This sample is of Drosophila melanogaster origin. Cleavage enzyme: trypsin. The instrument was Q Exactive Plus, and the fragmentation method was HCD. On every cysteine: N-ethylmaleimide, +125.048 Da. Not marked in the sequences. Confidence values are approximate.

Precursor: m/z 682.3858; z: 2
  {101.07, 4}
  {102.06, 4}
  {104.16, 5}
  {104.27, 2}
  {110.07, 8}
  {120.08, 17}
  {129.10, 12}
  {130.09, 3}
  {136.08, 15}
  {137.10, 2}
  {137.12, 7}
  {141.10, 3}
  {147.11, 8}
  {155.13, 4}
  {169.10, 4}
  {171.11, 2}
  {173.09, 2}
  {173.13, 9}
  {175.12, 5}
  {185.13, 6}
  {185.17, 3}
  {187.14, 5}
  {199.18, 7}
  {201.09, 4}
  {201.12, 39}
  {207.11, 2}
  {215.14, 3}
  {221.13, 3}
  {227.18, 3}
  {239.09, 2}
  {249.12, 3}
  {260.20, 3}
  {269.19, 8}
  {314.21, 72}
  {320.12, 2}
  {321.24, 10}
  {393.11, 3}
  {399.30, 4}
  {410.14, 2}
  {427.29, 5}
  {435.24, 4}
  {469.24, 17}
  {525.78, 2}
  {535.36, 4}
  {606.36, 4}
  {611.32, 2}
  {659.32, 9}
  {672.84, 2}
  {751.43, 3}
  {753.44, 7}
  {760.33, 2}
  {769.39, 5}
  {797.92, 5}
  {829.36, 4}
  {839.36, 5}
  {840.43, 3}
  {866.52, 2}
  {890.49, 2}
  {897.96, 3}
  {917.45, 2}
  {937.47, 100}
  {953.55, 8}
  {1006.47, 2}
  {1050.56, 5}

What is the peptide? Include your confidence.
SLLIPASATATYR
Assignment confidence: confident, 99%

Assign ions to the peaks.
y1 +R: 175.12
y5: 611.32
y7 +SA: 769.39
y8 +A: 840.43
y9 +P: 937.47
y9++: 469.24
y10 +I: 1050.56
y10++: 525.78
b2 +SL: 201.12
b3 +L: 314.21
b4 +I: 427.29
a2: 173.13
a4: 399.30
int PA-CO: 141.10
int PA: 169.10
int AT: 173.09
int LL-CO: 199.18
int LL: 227.18
imm(Y): 136.08

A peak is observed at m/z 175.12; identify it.
The peak at m/z 175.12 is assigned to y1, which represents the last residue (R), charge 1+.

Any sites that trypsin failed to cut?
No, none.